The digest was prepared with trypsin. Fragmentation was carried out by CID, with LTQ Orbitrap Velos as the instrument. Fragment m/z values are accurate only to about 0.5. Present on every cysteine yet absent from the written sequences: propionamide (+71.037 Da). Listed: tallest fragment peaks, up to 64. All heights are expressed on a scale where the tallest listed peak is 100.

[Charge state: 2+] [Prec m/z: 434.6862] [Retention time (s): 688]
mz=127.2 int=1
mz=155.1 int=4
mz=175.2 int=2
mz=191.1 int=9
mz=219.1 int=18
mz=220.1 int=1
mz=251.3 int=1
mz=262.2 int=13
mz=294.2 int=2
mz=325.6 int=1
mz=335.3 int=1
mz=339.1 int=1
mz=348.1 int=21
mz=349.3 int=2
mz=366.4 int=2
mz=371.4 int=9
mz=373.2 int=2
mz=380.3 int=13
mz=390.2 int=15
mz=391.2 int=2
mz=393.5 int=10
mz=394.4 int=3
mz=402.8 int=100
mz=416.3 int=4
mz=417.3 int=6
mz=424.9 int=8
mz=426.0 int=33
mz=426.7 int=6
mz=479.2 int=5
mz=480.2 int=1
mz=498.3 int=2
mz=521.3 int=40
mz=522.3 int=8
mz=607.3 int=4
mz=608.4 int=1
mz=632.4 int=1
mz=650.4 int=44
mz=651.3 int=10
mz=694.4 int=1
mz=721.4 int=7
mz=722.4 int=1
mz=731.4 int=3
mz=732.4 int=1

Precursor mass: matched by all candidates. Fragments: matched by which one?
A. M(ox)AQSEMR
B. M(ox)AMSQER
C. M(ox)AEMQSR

C
Matched b and y ions by option: 7 for A, 6 for B and 12 for C.

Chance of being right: 0.99
Peak identities:
175.2: y(1)
191.1: a(2)
219.1: b(2)
262.2: y(2)
348.1: b(3)
373.2: y(3)-NH3
390.2: y(3)
391.2: y(3) M+1
426.0: precursor-H2O++
479.2: b(4)
480.2: b(4) M+1
521.3: y(4)
522.3: y(4) M+1
607.3: b(5)
608.4: b(5) M+1
650.4: y(5)
651.3: y(5) M+1
721.4: y(6)
722.4: y(6) M+1